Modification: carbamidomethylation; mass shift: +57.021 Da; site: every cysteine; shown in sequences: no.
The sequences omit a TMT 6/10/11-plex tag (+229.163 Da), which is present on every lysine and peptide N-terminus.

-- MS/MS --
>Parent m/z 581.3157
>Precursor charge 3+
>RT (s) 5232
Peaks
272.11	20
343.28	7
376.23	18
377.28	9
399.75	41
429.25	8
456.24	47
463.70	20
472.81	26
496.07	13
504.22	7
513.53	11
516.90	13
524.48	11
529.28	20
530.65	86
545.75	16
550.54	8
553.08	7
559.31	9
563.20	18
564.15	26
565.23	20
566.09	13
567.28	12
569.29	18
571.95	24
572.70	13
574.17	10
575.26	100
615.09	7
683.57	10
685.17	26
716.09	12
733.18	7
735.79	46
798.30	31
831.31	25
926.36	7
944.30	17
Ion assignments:
272.11  y2 +PR
615.09  y5 +DDL
716.09  y6 +T
831.31  y7 +D
944.30  y8 +I
472.81  y8 2+
529.28  y9 2+ +I
685.17  b4
343.28  b4 2+
798.30  b5 +I
399.75  b5 2+
456.24  b6 2+ +I
513.53  b7 2+ +D
564.15  b8 2+ +T
735.79  b11 2+ +DDL
926.36  y8-H2O
463.70  y8-H2O 2+
575.26  precursor-H2O 3+
Sequences that fit:
- TWPAIIDTDDLPR [99%]
Theoretical neutral mass: 1740.9249 Da
Mass error: +0.2 ppm
Explained intensity: 58%
Cleavages seen: 6 of 12
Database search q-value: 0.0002
Source protein: Disco-interacting protein 2 homolog B (Dip2b, Q3UH60)
Species: Mus musculus
Measured neutral mass: 1740.925 Da

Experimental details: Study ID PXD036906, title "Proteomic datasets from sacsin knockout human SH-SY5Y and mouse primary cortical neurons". The sample analysed here came from Mus musculus. The protease here was trypsin. Fragmentation type: CID. Low-resolution MS/MS; allow 0.5 m/z on fragment masses.